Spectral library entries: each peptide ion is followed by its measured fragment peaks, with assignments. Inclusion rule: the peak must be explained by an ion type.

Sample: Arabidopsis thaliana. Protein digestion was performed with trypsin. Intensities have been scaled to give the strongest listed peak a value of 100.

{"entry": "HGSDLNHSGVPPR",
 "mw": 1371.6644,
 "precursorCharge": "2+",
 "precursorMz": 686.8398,
 "peakList": [[175.120, 41, "y1"], [195.087, 51, "b2"], [272.172, 12, "y2"], [352.199, 23, "y3-NH3"], [369.224, 100, "y3"], [379.136, 7, "b4-H2O"], [397.148, 36, "b4"], [510.235, 11, "b5"], [589.800, 11, "y11++"], [612.349, 31, "y6"], [618.312, 63, "y12++"], [677.834, 63, "parent-H2O++"], [678.329, 92, "parent-NH3++"], [749.412, 33, "y7"], [863.458, 32, "y8"], [976.530, 31, "y9"], [1004.454, 83, "b10"], [1091.559, 14, "y10"], [1178.601, 49, "y11"], [1217.606, 9, "y12-H2O"], [1235.611, 87, "y12"]]}
Probability correct: 99%

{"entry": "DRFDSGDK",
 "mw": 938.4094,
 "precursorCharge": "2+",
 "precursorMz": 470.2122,
 "peakList": [[147.113, 30, "y1"], [255.108, 20, "b2-NH3"], [262.138, 7, "y2"], [272.135, 9, "b2"], [406.193, 44, "y4"], [412.698, 52, "y7++"], [419.204, 8, "b3"], [461.204, 11, "parent-H2O++"], [534.228, 55, "b4"], [621.258, 8, "b5"], [668.295, 6, "y6"], [678.286, 38, "b6"], [793.309, 100, "b7"]]}
Probability correct: 99%

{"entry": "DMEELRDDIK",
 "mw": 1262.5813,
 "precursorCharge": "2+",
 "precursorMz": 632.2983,
 "peakList": [[147.112, 17, "y1"], [219.079, 16, "a2"], [242.186, 3, "y2-H2O"], [247.073, 8, "b2"], [260.196, 36, "y2"], [375.222, 3, "y3"], [376.114, 2, "b3"], [500.244, 3, "int LRDD"], [509.264, 3, "y8++"], [574.781, 11, "y9++"], [623.292, 2, "parent-H2O++"], [646.344, 2, "y5"], [759.435, 6, "y6"], [774.343, 2, "b6"], [888.476, 7, "y7"], [1004.393, 100, "b8"], [1017.516, 16, "y8"], [1117.477, 16, "b9"]]}
Probability correct: 99%

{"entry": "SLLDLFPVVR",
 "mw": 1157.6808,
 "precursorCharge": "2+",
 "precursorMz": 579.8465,
 "peakList": [[169.133, 2, "int PV-CO"], [173.127, 73, "a2"], [175.118, 9, "y1"], [183.112, 2, "b2-H2O"], [197.127, 3, "int PV"], [201.122, 48, "b2"], [229.117, 9, "int LD"], [233.164, 2, "int LF-CO"], [257.158, 4, "y2-NH3"], [261.158, 2, "int LF"], [274.186, 2, "y2"], [296.195, 4, "b3-H2O"], [314.205, 6, "b3"], [342.200, 10, "int LLD"], [373.253, 2, "y3"], [376.184, 2, "int DLF"], [411.221, 7, "b4-H2O"], [429.232, 11, "b4"], [443.261, 2, "int FPVV"], [453.279, 8, "y4-NH3"], [470.306, 65, "y4"], [514.323, 2, "a5"], [524.301, 2, "b5-H2O"], [542.313, 2, "b5"], [600.348, 3, "y5-NH3"], [617.373, 63, "y5"], [730.456, 57, "y6"], [828.456, 2, "y7-NH3"], [845.482, 100, "y7"], [940.553, 3, "y8-H2O"], [958.565, 80, "y8"]]}
Probability correct: 99%

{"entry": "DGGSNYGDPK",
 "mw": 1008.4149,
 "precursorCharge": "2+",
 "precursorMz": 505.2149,
 "peakList": [[145.061, 11, "a2"], [147.113, 16, "y1"], [173.056, 18, "b2"], [226.155, 14, "y2-H2O"], [230.078, 13, "b3"], [244.166, 100, "y2"], [299.099, 4, "b4-H2O"], [416.214, 9, "y4"], [576.206, 5, "b6-H2O"], [579.277, 12, "y5"], [594.213, 4, "b6"], [676.293, 4, "y6-NH3"], [693.320, 12, "y6"], [780.356, 7, "y7"], [837.375, 10, "y8"]]}
Probability correct: 99%